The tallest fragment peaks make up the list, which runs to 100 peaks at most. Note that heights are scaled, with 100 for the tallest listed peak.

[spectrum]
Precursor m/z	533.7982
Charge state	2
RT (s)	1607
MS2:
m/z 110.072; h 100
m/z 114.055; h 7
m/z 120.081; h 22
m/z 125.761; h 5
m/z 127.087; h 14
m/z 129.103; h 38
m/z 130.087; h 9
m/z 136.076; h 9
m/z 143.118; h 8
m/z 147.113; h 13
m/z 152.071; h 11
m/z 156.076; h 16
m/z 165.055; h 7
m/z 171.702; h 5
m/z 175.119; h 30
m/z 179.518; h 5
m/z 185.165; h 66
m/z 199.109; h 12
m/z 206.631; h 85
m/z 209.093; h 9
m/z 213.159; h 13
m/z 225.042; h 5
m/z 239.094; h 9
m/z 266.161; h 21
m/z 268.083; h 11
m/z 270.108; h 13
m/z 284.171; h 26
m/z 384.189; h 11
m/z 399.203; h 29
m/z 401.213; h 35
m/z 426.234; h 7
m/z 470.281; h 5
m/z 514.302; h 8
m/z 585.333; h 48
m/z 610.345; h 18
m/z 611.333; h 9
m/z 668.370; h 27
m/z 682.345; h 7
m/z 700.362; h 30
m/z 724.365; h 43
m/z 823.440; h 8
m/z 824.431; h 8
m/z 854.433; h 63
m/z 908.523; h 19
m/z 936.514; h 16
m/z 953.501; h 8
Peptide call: IVGPDALPER
Chance of being right: 99%
Calculated monoisotopic mass: 1065.5819 Da | Matched intensity: 34% | Bond coverage: 7 of 9 | Observed mass: 1065.582 Da | Residues whose order the peaks leave open: G3-P4, P8-E9
Peaks accounted for: 175.119 y1, 185.165 a2, 213.159 b2, 270.108 int(GPD), 384.189 y3-NH3, 401.213 y3, 514.302 y4, 585.333 y5, 682.345 y6-H2O, 700.362 y6, 854.433 y8, 953.501 y9

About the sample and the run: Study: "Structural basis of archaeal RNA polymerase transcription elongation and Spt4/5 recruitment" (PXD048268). The sample was sourced from Pyrococcus furiosus. Experimental condition: strain: HisOnly; material: His-tag affinity eluate from cell lysate; genotype: plasmid expressing 6xHis-tag only; treatment: pulldown bait: His-tag only (control); time: 12 hours growth; medium: half-strength SME with yeast extract, peptone, pyruvate; setting: 95 °C, anaerobic. The peptides result from digestion with trypsin. What were the spectra measured on? Q Exactive HF.